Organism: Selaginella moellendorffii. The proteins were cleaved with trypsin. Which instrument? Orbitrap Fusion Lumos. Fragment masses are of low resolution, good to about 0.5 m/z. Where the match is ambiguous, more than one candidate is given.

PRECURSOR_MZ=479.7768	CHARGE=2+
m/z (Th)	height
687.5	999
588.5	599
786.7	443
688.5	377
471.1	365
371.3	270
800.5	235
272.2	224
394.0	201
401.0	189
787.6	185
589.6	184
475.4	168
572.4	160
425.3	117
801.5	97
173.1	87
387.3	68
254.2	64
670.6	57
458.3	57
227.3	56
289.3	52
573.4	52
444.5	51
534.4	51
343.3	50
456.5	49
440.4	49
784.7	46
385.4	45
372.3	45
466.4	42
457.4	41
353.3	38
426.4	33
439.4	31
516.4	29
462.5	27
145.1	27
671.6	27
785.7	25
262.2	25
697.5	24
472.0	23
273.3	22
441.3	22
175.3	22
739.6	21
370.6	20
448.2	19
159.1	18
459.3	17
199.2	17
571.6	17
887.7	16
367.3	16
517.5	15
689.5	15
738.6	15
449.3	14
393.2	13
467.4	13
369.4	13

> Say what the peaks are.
{"y_1 +R": 175.3, "y_2 +N": 289.3, "y_3 +W": 475.4, "y_4 +I": 588.5, "y_5 +V": 687.5, "y_6 +V": 786.7, "y_6++": 394.0, "b_2 +TA": 173.1, "b_3 +V": 272.2, "b_4 +V": 371.3, "b_7 +IWN": 784.7, "y_3-NH3": 458.3, "b_3-H2O": 254.2, "b_4-H2O": 353.3, "b_5-H2O": 466.4, "a_2": 145.1, "a_4": 343.3, "a_5": 456.5, "parent-H2O++": 471.1, "b_4 isotope": 372.3, "y_3-NH3 isotope": 459.3, "y_4 isotope": 589.6, "y_5 isotope": 688.5, "b_7 isotope": 785.7, "y_6 isotope": 787.6}

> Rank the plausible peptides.
TAVVIWNR - high, 99%